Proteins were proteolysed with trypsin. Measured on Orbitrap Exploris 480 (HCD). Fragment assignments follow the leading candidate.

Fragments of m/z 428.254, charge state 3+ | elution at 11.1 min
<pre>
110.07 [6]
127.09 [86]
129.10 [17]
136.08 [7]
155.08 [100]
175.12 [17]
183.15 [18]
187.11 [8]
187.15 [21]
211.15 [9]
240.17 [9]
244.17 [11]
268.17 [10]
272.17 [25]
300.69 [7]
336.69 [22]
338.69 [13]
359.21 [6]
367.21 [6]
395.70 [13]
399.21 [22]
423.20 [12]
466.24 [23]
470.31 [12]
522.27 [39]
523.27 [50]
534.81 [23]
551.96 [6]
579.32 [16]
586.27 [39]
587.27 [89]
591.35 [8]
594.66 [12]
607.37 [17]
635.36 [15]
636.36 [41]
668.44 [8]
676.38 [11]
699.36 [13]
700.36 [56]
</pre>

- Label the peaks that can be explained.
  110.07 H immonium, 136.08 Y immonium, 175.12 y1, 187.15 a2, 338.69 y5(2+), 466.24 y3, 470.31 b4, 534.81 y8(2+), 591.35 y9(2+), 607.37 b5, 676.38 y5

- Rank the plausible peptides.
    TLVRHPLYQR - 0.99

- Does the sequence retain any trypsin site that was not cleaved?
  1, C-terminal to R4.

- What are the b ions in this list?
  b4 and b5.

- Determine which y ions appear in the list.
  y1, y3, y5, y8 and y9.

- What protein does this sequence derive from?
  Small ribosomal subunit protein uS17 (rpsQ, A0A1M6G8N6, Desulfofundulus thermosubterraneus), residues 29 to 38.